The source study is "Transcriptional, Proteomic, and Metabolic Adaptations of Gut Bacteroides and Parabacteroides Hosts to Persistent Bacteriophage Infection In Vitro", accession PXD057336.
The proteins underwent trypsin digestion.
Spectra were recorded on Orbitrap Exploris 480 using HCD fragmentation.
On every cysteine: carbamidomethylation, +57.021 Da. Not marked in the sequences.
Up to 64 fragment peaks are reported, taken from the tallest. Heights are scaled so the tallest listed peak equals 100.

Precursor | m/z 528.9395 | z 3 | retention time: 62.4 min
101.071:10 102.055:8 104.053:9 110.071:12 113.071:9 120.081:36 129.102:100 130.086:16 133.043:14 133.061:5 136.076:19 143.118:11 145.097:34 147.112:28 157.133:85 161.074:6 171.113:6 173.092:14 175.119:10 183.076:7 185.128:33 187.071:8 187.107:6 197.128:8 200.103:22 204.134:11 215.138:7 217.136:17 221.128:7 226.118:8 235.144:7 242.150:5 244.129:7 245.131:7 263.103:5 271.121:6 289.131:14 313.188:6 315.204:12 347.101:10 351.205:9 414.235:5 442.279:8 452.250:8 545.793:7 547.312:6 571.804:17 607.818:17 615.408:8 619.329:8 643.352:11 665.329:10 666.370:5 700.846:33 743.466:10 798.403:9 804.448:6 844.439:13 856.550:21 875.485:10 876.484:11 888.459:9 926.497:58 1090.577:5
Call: ALADCKPYTLTFGK 0.99
Precursor error: -3.2 ppm
Matched intensity: 52%
Neutral mass: 1583.797 Da
Stretches of unproven order: A1-L2, C5-K6, P7-L10
Labelled peaks: 120.081 (imm F) | 129.102 (y1-H2O) | 130.086 (y1-NH3) | 133.043 (imm C(cam)) | 136.076 (imm Y) | 147.112 (y1) | 157.133 (a2) | 185.128 (b2) | 187.107 (y2-NH3) | 204.134 (y2) | 347.101 (internal-ADC) | 351.205 (y3) | 452.250 (y4) | 607.818 (y10++) | 665.329 (y11++) | 700.846 (y12++) | 926.497 (y8)